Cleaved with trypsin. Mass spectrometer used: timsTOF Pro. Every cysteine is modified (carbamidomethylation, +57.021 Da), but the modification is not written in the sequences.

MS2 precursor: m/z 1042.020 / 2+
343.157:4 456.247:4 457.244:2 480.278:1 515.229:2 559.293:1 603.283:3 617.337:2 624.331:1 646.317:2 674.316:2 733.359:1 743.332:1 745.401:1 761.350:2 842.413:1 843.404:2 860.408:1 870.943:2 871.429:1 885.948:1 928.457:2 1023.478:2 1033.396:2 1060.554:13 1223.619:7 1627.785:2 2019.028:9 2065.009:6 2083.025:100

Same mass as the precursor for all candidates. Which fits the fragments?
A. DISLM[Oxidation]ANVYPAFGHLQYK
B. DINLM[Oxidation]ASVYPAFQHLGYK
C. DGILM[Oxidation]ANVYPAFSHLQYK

It is B, DINLM[Oxidation]ASVYPAFQHLGYK. b and y ions matched in the spectrum: 6 for A, 14 for B and 0 for C.

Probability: 99%
Peak annotations: 480.28: y4+, 617.34: y5+, 745.40: y6+, 1060.55: y9+, 1223.62: y10+, 1627.79: y14+, 870.94: y15++, 343.16: b3+, 456.25: b4+, 603.28: b5+, 674.32: b6+, 761.35: b7+, 860.41: b8+, 1023.48: b9+, 743.33: b7-H2O+, 842.41: b8-H2O+, 843.40: b8-NH3+, 646.32: a6+, 2083.03: p+